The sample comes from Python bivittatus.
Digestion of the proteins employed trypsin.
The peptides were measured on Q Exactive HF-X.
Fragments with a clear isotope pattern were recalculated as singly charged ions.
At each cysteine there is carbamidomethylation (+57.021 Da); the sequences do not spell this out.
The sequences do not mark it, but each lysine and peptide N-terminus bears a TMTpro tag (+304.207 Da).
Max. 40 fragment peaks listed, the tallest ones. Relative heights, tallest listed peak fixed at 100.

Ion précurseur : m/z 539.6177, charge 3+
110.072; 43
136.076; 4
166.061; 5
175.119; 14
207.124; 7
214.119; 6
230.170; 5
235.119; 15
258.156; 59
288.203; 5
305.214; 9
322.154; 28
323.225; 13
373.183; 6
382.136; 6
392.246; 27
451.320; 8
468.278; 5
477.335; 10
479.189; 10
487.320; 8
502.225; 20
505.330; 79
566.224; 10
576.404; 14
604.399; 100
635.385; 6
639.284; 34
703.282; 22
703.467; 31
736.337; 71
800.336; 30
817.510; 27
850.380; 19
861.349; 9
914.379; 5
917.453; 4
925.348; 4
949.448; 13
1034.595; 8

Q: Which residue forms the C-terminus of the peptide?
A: Arginine, i.e. R.

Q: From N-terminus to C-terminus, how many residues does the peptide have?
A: Length: 11 residues.

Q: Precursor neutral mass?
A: 1615.831 Da, obtained as 3 × (m/z − 1.00728).

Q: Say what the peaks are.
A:
* 175.119 = y1
* 322.154 = y2
* 566.224 = y4
* 703.282 = y5
* 800.336 = y6
* 914.379 = y7
* 392.246 = b1
* 505.330 = b2
* 604.399 = b3
* 703.467 = b4
* 817.510 = b5
* 258.156 = y2-CH4SO
* 373.183 = y3-CH4SO
* 502.225 = y4-CH4SO
* 639.284 = y5-CH4SO
* 736.337 = y6-CH4SO
* 850.380 = y7-CH4SO
* 949.448 = y8-CH4SO
* 487.320 = b2-H2O
* 1034.595 = b7-NH3
* 477.335 = a2
* 576.404 = a3
* 207.124 = int(PH-CO)
* 214.119 = int(VN)
* 235.119 = int(PH)
* 382.136 = int(HED)
* 479.189 = int(PHED)
* 110.072 = immonium H
* 305.214 = cleaved tag

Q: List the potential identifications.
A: {"SLVVNPHEDM(ox)R": "99%"}